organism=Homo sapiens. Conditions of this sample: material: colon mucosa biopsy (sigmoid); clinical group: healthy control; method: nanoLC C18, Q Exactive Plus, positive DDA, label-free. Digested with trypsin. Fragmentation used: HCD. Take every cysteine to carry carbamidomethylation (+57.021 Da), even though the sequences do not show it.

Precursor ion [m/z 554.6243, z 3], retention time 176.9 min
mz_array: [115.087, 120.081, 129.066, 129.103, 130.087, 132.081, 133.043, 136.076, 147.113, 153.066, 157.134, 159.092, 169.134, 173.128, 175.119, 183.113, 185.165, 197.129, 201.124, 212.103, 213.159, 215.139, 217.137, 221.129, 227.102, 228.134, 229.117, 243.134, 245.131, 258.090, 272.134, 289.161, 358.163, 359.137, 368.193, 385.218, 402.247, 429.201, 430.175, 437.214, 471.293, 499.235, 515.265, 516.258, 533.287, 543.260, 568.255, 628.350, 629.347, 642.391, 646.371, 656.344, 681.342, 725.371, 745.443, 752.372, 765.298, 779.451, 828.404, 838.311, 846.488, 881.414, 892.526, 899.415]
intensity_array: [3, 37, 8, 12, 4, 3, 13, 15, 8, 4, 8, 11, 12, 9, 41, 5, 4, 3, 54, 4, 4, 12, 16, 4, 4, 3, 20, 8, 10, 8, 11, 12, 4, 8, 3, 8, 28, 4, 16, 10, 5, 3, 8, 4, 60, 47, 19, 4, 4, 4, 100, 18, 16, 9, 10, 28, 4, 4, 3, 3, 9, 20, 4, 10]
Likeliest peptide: IPCTALCTVLMLNR (very strong, 99%)
Modified residues: only the fixed ones | Calculated monoisotopic mass: 1660.8463 Da | Precursor mass error: +2.9 ppm | Intensity explained: 62% | Protein: CMP-sialic acid transporter (SLC35A1, P78382) | Position in protein: 125-138 | Species: Homo sapiens
Interpreted peaks:
133.043 → imm. C(cam)
173.128 → internal TV-CO
175.119 → y1
183.113 → internal TV-H2O
185.165 → internal VL-CO
201.124 → internal TV
213.159 → internal VL
217.137 → internal LM-CO
228.134 → internal LN
245.131 → internal LM
258.090 → internal PC
272.134 → y2-NH3
289.161 → y2
359.137 → internal PCT
385.218 → y3-NH3
402.247 → y3
430.175 → internal PCTA
515.265 → a5
516.258 → y4-NH3
533.287 → y4
543.260 → b5
628.350 → a6
629.347 → y5-NH3
646.371 → y5
656.344 → b6
745.443 → y6
846.488 → y7
899.415 → b8-H2O